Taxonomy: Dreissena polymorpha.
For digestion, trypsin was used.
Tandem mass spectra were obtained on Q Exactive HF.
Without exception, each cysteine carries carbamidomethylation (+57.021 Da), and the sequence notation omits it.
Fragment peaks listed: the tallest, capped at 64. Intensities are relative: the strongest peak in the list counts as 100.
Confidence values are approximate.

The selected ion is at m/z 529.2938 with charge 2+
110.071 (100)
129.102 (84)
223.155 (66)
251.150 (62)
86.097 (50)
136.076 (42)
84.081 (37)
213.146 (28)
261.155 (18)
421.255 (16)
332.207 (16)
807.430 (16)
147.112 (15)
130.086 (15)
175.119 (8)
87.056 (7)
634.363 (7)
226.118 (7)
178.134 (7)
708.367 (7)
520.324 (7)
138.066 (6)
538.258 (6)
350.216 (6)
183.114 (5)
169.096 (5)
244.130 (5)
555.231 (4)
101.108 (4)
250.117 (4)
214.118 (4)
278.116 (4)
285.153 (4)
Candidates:
#1 HLVAVNYNK (0.99)
Modified residues: none
Chemical formula: C48H76N14O13
Calculated monoisotopic mass: 1056.5716 Da
Mass error: +1.3 ppm
Intensity explained: 88%
Species: Dreissena polymorpha
Precursor neutral mass: 1056.573 Da
Order not shown by the fragments: H1-L2
Fragment ions: 84.081: Imm-K-NH3, 86.097: Imm-L/I, 87.056: Imm-N, 101.108: Imm-K, 110.071: Imm-H, 129.102: y1-H2O, 130.086: y1-NH3, 136.076: Imm-Y, 147.112: y1, 214.118: internal VN, 223.155: a2, 244.130: y2-NH3, 251.150: b2, 261.155: y2, 285.153: internal AVN, 332.207: b3-H2O, 350.216: b3, 421.255: b4, 520.324: b5, 538.258: y4, 634.363: b6, 708.367: y6, 807.430: y7